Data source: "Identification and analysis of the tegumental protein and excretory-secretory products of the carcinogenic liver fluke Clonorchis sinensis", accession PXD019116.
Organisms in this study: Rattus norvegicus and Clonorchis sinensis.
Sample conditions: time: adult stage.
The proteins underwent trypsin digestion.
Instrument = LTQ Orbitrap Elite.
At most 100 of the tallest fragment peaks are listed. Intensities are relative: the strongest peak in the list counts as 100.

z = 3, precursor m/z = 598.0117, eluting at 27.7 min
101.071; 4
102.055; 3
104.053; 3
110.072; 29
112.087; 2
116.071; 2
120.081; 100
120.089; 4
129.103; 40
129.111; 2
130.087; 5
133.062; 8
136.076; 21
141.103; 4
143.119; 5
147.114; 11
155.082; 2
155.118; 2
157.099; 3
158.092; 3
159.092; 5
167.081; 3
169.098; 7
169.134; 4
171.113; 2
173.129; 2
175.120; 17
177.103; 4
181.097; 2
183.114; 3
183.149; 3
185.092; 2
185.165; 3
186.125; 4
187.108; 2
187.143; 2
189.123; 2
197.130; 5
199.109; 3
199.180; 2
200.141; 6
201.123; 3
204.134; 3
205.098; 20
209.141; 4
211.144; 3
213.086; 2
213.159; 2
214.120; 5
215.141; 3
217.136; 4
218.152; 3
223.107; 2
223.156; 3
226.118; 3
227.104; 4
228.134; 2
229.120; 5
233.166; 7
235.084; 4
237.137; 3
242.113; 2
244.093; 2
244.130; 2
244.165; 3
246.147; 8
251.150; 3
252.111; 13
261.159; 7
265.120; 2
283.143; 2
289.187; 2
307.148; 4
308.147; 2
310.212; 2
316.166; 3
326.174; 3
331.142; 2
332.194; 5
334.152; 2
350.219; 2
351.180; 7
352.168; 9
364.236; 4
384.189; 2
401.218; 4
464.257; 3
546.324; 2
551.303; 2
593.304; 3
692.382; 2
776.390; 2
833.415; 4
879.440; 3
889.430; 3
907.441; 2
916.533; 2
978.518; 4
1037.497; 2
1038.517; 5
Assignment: NHVIEVSPSGLITIAGGK
Certainty: 99%
PTMs: none | Formula: C79H134N22O25 | Error: +13.5 ppm | Intensity explained: 27% | Bond coverage: 11 of 17 | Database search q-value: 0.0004 | Observed mass: 1791.013 Da | Order taken from the database: N1-H2, S7-P8, S9-I12, T13-I14
Peak identities:
102.06,imm(E)
110.07,imm(H)
129.10,y1-H2O
130.09,y1-NH3
147.11,y1
186.13,y2-H2O
187.11,y2-NH3
204.13,y2
235.08,b2-NH3
244.13,y3-NH3
252.11,b2
261.16,y3
332.19,y4
334.15,b3-NH3
351.18,b3
464.26,b4
546.32,y6
593.30,b5
692.38,b6
916.53,y10